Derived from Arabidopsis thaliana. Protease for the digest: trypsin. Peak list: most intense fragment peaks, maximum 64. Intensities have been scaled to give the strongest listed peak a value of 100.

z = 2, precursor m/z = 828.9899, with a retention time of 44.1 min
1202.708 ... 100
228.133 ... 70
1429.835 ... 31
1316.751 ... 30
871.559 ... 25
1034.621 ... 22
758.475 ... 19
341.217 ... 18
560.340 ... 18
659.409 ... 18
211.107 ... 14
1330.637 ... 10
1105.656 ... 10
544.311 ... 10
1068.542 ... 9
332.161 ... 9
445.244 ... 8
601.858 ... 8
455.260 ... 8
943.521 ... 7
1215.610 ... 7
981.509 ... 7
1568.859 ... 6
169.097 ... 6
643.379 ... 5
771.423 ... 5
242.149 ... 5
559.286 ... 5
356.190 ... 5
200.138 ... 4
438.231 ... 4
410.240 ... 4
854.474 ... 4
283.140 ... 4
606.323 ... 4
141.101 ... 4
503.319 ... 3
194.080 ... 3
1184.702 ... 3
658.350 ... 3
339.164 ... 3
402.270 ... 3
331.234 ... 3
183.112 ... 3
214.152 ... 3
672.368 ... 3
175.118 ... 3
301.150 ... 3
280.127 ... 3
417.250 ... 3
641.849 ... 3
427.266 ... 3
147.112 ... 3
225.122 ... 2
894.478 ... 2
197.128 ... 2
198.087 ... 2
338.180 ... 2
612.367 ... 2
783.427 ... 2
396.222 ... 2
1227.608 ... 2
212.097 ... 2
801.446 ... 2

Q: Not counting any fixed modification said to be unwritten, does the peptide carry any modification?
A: No, there is none to report.

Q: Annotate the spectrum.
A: 1202.708 -> y12, 228.133 -> b2, 1429.835 -> y14, 1316.751 -> y13, 871.559 -> y9, 1034.621 -> y10, 758.475 -> y8, 341.217 -> b3, 560.340 -> y6, 659.409 -> y7, 211.107 -> b2-NH3, 1105.656 -> y11, 544.311 -> int PAYLV, 332.161 -> int PAY, 445.244 -> int PAYL, 601.858 -> y12++, 455.260 -> b4, 169.097 -> int PA, 643.379 -> int PAYLVV, 242.149 -> int QL, 356.190 -> int QLN, 200.138 -> a2, 438.231 -> b4-NH3, 283.140 -> int NPA, 606.323 -> b6-NH3, 141.101 -> int PA-CO, 503.319 -> y5, 1184.702 -> y12-H2O, 402.270 -> y4, 331.234 -> y3, 214.152 -> int QL-CO, 301.150 -> int GTAA, 427.266 -> a4, 147.112 -> y1, 396.222 -> int LNPA

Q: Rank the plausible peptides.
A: VQLNPAYLVVGTAAIK, near certain, 99%

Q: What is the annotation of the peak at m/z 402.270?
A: Identity of m/z 402.270: y4 - the last 4 residues (AAIK), charge 1+.